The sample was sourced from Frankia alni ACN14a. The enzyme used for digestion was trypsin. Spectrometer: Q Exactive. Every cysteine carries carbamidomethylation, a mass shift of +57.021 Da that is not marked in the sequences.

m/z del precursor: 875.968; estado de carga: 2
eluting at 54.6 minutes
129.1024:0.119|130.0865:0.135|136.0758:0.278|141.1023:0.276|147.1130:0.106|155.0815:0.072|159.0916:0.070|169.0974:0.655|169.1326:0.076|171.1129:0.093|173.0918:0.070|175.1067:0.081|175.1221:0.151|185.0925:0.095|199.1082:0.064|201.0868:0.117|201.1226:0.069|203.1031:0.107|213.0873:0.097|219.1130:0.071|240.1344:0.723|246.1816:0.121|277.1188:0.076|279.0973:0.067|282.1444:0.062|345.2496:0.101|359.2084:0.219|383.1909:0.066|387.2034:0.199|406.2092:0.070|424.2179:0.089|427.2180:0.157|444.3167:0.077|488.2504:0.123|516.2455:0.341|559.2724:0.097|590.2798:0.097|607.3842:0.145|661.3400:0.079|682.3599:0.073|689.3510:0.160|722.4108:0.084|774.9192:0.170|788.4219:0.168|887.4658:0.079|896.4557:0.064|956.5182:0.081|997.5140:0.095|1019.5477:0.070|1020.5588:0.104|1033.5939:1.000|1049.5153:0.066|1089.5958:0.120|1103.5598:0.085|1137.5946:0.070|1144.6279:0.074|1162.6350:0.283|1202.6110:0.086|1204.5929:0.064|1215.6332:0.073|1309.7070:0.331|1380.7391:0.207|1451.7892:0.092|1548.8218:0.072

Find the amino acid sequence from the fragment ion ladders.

The precursor is at m/z 875.968, its charge is 2+, and its neutral mass is 1749.921 Da.

From the C-terminus, the y series, with water plus one proton (19.018) as its origin:
y1 147.1130: +128.0952 = K
y2 246.1816: +99.0686 = V
y3 345.2496: +99.0680 = V
y4 444.3167: +99.0671 = V
y5 607.3842: +163.0675 = Y
y6 722.4108: +115.0266 = D
y ion 1033.5939: +311.1831 = unidentified residues
y ion 1162.6350: +129.0411 = E
y ion 1309.7070: +147.0720 = F
y ion 1380.7391: +71.0321 = A
y ion 1451.7892: +71.0501 = A
Between the last y ion and the whole peptide (MH+): 299.14 = unidentified residues

Partial sequence: [299.14]AAFE[311.1831]DYVVVK.

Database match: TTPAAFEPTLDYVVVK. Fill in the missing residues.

299.14 Da is TTP, whose residues add up to 299.148.
311.1831 Da is PTL, whose residues add up to 311.185.
Total: 1749.919 Da calculated, 1749.921 Da from the precursor.

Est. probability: 99%
Peaks accounted for: 1033.59 is y9 | 240.13 is internal PAA | 516.25 is internal PAAFE | 1309.71 is y11 | 1162.64 is y10 | 136.08 is immonium Y | 1380.74 is y12 | 387.20 is internal PAAF | 774.92 is y14^2 | 689.35 is internal PTLDYV | 427.22 is internal PTLD | 607.38 is y5 | 130.09 is y1-NH3 | 246.18 is y2 | 129.10 is y1-H2O | 203.10 is b2 | 147.11 is y1 | 345.25 is y3 | 590.28 is internal PTLDY | 185.09 is b2-H2O | 1451.79 is y13 | 424.22 is b5-H2O | 722.41 is y6 | 175.11 is a2 | 444.32 is y4 | 1144.63 is y10-H2O | 682.36 is y12-NH3^2 | 1548.82 is y14 | 282.14 is b3-H2O